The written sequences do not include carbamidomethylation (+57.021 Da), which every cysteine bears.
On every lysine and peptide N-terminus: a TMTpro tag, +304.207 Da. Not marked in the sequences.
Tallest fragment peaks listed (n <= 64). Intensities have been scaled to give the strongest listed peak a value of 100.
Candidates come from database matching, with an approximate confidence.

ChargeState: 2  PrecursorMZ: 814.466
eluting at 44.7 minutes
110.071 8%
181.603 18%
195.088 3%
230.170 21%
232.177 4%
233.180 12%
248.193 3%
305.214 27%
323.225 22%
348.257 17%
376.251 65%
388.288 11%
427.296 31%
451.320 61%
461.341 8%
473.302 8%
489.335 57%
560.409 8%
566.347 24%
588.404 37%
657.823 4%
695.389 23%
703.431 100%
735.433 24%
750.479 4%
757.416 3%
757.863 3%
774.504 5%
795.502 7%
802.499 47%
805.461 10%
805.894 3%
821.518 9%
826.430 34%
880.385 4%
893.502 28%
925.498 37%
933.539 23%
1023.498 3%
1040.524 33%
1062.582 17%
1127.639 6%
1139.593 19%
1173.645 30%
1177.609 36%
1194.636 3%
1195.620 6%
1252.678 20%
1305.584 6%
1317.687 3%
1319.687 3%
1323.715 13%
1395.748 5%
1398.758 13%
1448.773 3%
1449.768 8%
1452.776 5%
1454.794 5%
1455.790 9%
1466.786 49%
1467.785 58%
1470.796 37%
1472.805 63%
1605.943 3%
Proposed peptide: ALVDVMEDK
Estimated probability: 0.99
Also possible: nothing close
Theoretical neutral mass: 1626.9148 Da
Share of listed intensity explained: 56%
Bonds covered: 8 of 8
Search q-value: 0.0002
Protein match: L-lactate dehydrogenase A chain (Ldha, P06151)
Taxon: Mus musculus
Observed mass: 1626.917 Da
Labelled peaks:
mz,ion
305.214,whole tag
348.257,a1+
376.251,b1+
451.320,y1+
461.341,a2+
489.335,b2+
560.409,a3+
566.347,y2+
588.404,b3+
695.389,y3+
703.431,b4+
774.504,a5+
802.499,b5+
805.461,parent-H2O++
826.430,y4+
925.498,y5+
933.539,b6+
1023.498,y6-NH3+
1040.524,y6+
1062.582,b7+
1139.593,y7+
1177.609,b8+
1252.678,y8+

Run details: Sample species: Mus musculus. The sample: multiplex: pooled TMTpro-16plex channels of mixed experimental conditions. Protease for the digest: trypsin. The spectra come from Orbitrap Eclipse, and fragmentation was by HCD.